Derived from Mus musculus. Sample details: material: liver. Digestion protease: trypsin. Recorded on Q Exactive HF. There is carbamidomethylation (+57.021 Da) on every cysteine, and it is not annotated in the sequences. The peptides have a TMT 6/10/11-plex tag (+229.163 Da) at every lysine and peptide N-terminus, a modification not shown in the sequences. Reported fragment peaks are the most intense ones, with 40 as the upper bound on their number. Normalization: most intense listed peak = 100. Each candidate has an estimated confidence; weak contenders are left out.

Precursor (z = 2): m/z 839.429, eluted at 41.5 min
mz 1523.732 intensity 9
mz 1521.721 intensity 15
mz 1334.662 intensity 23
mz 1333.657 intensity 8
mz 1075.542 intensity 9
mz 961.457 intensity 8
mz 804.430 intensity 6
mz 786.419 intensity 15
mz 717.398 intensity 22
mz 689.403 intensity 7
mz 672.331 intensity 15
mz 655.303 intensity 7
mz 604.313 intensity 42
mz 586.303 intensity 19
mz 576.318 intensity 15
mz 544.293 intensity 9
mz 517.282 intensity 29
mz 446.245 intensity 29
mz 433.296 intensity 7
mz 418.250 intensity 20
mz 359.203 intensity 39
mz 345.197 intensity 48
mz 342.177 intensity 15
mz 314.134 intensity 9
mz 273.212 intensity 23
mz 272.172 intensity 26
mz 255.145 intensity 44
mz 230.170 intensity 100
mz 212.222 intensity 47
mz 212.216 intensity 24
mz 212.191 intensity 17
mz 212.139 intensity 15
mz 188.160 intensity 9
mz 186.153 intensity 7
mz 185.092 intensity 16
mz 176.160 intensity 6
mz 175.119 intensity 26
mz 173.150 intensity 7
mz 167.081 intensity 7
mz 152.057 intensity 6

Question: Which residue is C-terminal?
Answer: Arginine, i.e. R.

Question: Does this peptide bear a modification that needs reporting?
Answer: None.

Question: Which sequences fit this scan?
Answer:
- DTASLSTTPSESPR, 0.99

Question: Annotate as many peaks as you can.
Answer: y1 +R (175.119); y2 +P (272.172); y3 +S (359.203); y6 +PSE (672.331); y9 +STT (961.457); y13 (1333.657); b1 +D (345.197); b2 +T (446.245); b3 +A (517.282); b4 +S (604.313); b5 +L (717.398); b6 +S (804.430); y2-NH3 (255.145); y3-NH3 (342.177); y6-NH3 (655.303); b4-H2O (586.303); b6-H2O (786.419); a2 (418.250); a4 (576.318); a5 (689.403); int. PS-H2O (167.081); int. PS (185.092); int. PSE (314.134); tag ion (230.170)